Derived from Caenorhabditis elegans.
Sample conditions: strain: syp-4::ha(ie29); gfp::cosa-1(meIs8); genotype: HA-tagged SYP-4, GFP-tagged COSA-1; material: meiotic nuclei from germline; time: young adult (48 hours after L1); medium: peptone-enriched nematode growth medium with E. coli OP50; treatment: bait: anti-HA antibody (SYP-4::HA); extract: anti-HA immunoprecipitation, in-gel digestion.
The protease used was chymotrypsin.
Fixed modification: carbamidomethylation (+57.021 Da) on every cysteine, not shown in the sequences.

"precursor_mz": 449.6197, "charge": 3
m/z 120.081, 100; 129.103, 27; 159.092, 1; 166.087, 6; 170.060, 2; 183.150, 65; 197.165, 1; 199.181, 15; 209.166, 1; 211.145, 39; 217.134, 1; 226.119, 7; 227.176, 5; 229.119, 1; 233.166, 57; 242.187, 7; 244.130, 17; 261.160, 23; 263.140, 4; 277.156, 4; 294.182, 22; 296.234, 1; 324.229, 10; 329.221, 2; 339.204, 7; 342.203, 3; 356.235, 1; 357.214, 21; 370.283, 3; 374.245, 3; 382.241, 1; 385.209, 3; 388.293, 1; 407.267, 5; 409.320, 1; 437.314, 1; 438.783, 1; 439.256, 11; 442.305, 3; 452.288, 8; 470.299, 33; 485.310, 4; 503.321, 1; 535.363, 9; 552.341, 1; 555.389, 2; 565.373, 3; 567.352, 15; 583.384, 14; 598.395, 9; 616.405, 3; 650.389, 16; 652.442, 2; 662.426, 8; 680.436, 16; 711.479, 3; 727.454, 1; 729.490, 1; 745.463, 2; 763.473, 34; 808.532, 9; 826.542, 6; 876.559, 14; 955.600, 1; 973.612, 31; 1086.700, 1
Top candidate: FLLPIIDKIKF
Match confidence: firm
Also possible: none
Matched intensity: 81% | Bonds covered: 9 of 10 | From protein: Stomatin-like protein stl-1 (stl-1, H2FLJ1) | Precursor neutral mass: 1345.837 Da | Specificity: one end was not made by the enzyme | Residues the ladder does not order: F1-L2
What each peak is: Imm-F = 120.081, internal-LP-28 = 183.150, a2 = 233.166, internal-LP = 211.145, y6 = 763.473, internal-IIDK = 470.299, y8 = 973.612, b2 = 261.160, y2 = 294.182, internal-IDK = 357.214, internal-DK = 244.130, internal-PIIDKI = 680.436, y5 = 650.389, internal-PIIDK = 567.352, internal-LL-28 = 199.181, y7 = 876.559, internal-PIID = 439.256, internal-LLP = 324.229, y4 = 535.363, internal-KI = 242.187, y1 = 166.087, internal-LL = 227.176, y3 = 407.267, internal-DKIK = 485.310, y2-17 = 277.156, b3 = 374.245, internal-IID = 342.203, internal-KIK = 370.283, y6-18 = 745.463, y8-18 = 955.600, internal-LLPI = 437.314, internal-ID = 229.119, y9 = 1086.700, y7^2 = 438.783, y6^2 = 382.241, b3-18 = 356.235